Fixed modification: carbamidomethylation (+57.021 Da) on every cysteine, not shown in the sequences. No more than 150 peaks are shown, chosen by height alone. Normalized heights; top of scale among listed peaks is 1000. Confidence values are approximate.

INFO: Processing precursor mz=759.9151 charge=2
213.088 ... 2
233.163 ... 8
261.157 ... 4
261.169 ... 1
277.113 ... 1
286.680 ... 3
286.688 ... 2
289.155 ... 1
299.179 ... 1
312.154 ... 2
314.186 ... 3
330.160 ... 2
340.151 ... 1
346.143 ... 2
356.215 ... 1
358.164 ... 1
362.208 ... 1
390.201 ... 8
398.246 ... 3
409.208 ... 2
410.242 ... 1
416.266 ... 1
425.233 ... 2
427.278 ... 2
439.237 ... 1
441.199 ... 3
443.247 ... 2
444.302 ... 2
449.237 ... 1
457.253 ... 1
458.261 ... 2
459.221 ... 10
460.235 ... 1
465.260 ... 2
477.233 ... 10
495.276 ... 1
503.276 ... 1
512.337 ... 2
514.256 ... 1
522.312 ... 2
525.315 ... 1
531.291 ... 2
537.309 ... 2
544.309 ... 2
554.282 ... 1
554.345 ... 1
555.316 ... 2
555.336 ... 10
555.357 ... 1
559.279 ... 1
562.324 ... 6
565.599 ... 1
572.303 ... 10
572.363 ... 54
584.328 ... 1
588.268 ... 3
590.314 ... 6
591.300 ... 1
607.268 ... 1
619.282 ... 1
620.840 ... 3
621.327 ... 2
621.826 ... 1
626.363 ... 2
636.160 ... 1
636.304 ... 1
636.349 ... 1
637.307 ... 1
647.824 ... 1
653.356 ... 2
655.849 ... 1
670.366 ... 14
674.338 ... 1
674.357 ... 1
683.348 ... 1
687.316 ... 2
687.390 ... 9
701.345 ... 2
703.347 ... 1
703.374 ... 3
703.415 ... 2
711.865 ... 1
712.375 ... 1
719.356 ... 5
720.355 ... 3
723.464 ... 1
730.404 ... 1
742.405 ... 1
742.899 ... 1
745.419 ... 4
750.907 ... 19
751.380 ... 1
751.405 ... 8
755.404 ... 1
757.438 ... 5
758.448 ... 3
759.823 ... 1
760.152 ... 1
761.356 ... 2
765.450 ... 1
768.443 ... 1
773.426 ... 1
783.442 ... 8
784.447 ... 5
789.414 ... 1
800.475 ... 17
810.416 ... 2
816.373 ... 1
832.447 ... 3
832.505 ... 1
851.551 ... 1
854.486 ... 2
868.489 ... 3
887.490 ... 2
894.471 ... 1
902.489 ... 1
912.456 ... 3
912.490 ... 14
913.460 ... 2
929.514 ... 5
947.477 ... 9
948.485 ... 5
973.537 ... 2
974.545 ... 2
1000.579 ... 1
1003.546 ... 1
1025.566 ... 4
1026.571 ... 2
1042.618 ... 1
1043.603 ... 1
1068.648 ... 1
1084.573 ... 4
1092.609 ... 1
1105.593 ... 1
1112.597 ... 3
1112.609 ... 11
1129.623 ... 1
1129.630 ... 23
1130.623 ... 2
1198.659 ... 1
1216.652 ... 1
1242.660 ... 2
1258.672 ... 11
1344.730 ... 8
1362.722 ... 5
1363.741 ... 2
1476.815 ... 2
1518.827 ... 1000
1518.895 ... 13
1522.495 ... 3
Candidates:
1) LFESIELDQIRR (very likely, 90%)
Modifications: none; Chemical formula: C67H111N19O21; Calculated mass: 1517.8202 Da; Mass error: -3.0 ppm; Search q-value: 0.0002; Organism: Caulobacter vibrioides; Measured neutral mass: 1517.816 Da
Interpreted peaks: 233.163 a2 | 261.157 b2 | 362.208 a3 | 390.201 b3 | 427.278 y3-NH3 | 444.302 y3 | 449.237 a4 | 459.221 b4-H2O | 465.260 y7 2+ | 477.233 b4 | 555.336 y4-NH3 | 562.324 a5 | 572.303 b5-H2O | 572.363 y4 | 590.314 b5 | 620.840 y10-H2O 2+ | 621.327 y10-NH3 2+ | 621.826 y10-NH3 2+ isotope | 670.366 y5-NH3 | 687.390 y5 | 701.345 b6-H2O | 703.374 y11 2+ | 719.356 b6 | 720.355 b6 isotope | 750.907 precursor-H2O 2+ | 751.405 precursor-H2O 2+ isotope | 783.442 y6-NH3 | 784.447 y6-NH3 isotope | 800.475 y6 | 832.447 b7 | 912.490 y7-NH3 | 929.514 y7 | 947.477 b8 | 948.485 b8 isotope | 1025.566 y8-NH3 | 1026.571 y8-NH3 isotope | 1112.609 y9-NH3 | 1129.630 y9 | 1258.672 y10 | 1518.827 precursor

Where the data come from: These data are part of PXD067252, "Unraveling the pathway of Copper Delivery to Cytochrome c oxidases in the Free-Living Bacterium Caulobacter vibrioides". Sample source (organism): Caulobacter vibrioides NA1000. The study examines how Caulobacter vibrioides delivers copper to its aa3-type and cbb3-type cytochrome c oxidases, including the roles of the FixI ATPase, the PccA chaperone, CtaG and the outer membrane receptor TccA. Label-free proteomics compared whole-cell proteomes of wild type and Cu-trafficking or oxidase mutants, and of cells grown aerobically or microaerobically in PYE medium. Sample conditions: strain: NA1000; material: whole cells. Proteins were digested with trypsin. These spectra were measured on timsTOF Pro.